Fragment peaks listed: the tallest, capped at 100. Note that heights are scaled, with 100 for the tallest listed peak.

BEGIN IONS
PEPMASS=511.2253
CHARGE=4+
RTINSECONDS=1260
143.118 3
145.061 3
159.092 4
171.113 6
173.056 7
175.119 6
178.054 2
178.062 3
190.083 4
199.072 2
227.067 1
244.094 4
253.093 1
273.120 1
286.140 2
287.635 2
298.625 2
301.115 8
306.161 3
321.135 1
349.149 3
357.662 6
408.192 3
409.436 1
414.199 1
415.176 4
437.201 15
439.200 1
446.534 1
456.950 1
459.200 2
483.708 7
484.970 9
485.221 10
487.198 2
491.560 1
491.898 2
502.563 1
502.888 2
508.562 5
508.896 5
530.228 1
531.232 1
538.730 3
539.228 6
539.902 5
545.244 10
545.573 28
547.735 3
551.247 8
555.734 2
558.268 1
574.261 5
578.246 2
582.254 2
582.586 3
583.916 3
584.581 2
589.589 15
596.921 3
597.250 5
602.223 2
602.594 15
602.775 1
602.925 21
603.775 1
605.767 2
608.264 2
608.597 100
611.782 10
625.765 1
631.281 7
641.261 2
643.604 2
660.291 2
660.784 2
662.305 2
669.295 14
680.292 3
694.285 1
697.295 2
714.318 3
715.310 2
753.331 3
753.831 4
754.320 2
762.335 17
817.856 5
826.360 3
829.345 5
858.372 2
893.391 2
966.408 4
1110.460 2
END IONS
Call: IGDQWDKQH[+57.0215]DMGHMMR
Reliability: 40%
Could also be: IGDQWDK[+57.0215]QHDMGHMMR (15%); IGDQWDKQHD[+57.0215]MGHMMR (15%)
Positional isomers that this scan does not fully resolve.
Matched peaks, taking the likeliest candidate: 143.118 is a2 | 159.092 is imm. W | 171.113 is b2 | 175.119 is y1 | 286.140 is b3 | 287.635 is y4^2+ | 306.161 is y2 | 414.199 is b4 | 437.201 is y3 | 574.261 is y4 | 631.281 is y5 | 643.604 is y15^3+ | 697.295 is b6-H2O | 715.310 is b6

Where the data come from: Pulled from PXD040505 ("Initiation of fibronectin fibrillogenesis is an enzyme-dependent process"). The specimen is from Homo sapiens. The protease here was trypsin. Peptide fragmentation: HCD.